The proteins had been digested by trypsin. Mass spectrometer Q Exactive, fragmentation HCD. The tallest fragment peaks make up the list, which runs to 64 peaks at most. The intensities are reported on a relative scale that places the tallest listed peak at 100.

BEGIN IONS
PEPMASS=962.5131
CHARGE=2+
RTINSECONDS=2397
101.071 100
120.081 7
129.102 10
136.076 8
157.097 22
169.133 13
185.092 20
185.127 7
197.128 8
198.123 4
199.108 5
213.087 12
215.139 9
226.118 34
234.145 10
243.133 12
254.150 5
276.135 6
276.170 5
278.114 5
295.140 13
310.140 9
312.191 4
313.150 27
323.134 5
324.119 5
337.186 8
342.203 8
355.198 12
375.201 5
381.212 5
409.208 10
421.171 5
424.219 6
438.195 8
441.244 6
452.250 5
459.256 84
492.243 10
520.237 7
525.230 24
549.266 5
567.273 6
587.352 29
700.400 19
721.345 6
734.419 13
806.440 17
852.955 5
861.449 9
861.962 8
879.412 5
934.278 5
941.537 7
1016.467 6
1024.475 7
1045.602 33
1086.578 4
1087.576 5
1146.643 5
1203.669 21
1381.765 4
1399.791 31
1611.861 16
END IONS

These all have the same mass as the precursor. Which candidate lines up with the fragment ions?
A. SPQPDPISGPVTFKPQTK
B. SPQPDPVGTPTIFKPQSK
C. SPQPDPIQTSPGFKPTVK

It's B: SPQPDPVGTPTIFKPQSK. In terms of matched b and y ions, the counts are 9 for A, 16 for B and 7 for C.

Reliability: confident
Peak identities:
| m/z | ion |
|---|---|
| 234.145 | y2 |
| 459.256 | y4 |
| 587.352 | y5 |
| 734.419 | y6 |
| 1045.602 | y9 |
| 1146.643 | y10 |
| 1203.669 | y11 |
| 1399.791 | y13 |
| 700.400 | y13++ |
| 1611.861 | y15 |
| 806.440 | y15++ |
| 185.092 | b2 |
| 313.150 | b3 |
| 525.230 | b5 |
| 721.345 | b7 |
| 879.412 | b9 |
| 129.102 | y1-H2O |
| 441.244 | y4-H2O |
| 861.962 | y16-NH3++ |
| 295.140 | b3-H2O |
| 157.097 | a2 |
| 169.133 | PV-CO internal |
| 197.128 | PV internal |
| 198.123 | PQ-CO internal |
| 199.108 | TP internal |
| 213.087 | PD internal |
| 215.139 | TI internal |
| 226.118 | PQ internal |
| 254.150 | PVG internal |
| 276.170 | FK internal |
| 310.140 | PDP internal |
| 312.191 | PTI internal |
| 355.198 | PVGT internal |
| 409.208 | PDPV internal |
| 438.195 | PQPD internal |
| 452.250 | PVGTP internal |
| 567.273 | PDPVGT internal |
| 101.071 | imm(Q) |
| 120.081 | imm(F) |